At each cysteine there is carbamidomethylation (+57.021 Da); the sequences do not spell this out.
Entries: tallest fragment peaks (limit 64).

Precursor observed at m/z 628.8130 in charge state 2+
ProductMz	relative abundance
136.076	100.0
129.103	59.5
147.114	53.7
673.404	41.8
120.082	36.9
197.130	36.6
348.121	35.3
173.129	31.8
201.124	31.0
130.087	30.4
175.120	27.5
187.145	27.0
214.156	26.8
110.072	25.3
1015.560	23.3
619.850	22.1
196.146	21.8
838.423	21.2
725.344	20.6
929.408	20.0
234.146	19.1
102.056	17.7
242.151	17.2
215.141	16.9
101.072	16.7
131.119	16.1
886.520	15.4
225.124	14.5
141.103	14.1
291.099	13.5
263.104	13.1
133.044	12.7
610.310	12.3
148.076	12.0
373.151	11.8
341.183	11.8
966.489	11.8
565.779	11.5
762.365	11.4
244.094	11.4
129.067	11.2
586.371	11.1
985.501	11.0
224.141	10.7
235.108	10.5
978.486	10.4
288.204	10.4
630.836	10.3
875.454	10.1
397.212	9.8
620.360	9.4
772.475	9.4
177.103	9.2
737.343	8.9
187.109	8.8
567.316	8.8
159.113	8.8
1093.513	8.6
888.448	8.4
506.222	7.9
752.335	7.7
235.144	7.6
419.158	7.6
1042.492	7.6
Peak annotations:
147.11 y1 +K
234.15 y2 +S
397.21 y3 +Y
567.32 y5 +GI
929.41 y8 +SCD
1042.49 y9 +I
215.14 b2 +LT
129.10 y1-H2O
130.09 y1-NH3
197.13 b2-H2O
187.15 a2
133.04 immonium C(cam)
136.08 immonium Y
Rank 1: LTISCDGIYSK [very likely]
PTMs: only the fixed ones; Monoisotopic mass: 1255.6118 Da; Precursor error: -0.3 ppm; Backbone bonds with an ion: 6 of 10; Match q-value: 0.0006; Order not shown by the fragments: L1-T2, S4-D6, G7-I8
Likely also present: QLENVSANIIR (2+), giving y1 175.12, b2 242.15, y2 288.20, y5 586.37, y6 673.40, y7 772.48, y8 886.52, y9 1015.56

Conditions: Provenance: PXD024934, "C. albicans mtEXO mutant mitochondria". The sample analysed here came from Candida albicans. Sample conditions: material: isolated mitochondria; extract: FASP trypsin digest. Protease: trypsin. Instrument: LTQ Orbitrap Elite; fragmentation: HCD.